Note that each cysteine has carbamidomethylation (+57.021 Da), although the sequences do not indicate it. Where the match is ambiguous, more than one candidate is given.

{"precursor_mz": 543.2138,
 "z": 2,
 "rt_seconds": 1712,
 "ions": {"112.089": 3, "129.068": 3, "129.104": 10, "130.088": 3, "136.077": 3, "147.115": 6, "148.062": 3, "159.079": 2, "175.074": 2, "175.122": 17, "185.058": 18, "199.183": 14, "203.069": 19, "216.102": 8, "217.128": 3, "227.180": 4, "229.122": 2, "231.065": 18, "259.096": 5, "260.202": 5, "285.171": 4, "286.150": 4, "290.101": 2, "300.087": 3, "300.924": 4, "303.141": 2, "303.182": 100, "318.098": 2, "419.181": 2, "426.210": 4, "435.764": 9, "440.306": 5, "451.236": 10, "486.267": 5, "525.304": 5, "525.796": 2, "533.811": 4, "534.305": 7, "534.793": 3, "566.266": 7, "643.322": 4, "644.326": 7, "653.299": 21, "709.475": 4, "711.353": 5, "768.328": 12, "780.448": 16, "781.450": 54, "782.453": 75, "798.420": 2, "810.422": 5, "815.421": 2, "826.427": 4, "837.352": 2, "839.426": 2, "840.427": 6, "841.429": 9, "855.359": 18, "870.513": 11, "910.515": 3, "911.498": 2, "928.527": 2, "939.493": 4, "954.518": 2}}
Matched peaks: 175.122 [y1] | 451.236 [y3] | 566.266 [y4] | 653.299 [y5] | 768.328 [y6] | 855.359 [y7] | 231.065 [b2] | 318.098 [b3] | 837.352 [y7-H2O] | 419.181 [y7-H2O++] | 300.087 [b3-H2O] | 203.069 [a2] | 290.101 [a3] | 112.089 [Imm-R-NH3]
Best candidate: DDSDSDFER (secure)
Modified residues: none
Elemental formula: C42H60N12O22
Monoisotopic mass: 1084.3945 Da
Precursor error: +17.1 ppm
Intensity explained: 23%
From protein: Uncharacterized protein (CNY62_00430, A0A1D2L5Z1)
Protein positions: 433-441
Protein's organism: Brochothrix thermosphacta
Specificity: one end was not made by the enzyme

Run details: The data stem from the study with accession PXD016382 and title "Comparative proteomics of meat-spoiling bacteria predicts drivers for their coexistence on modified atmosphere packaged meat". Sample conditions: material: bacterial cells; medium: meat simulation medium; time: exponential growth phase. Digest: trypsin. These are HCD spectra acquired on Q Exactive HF-X.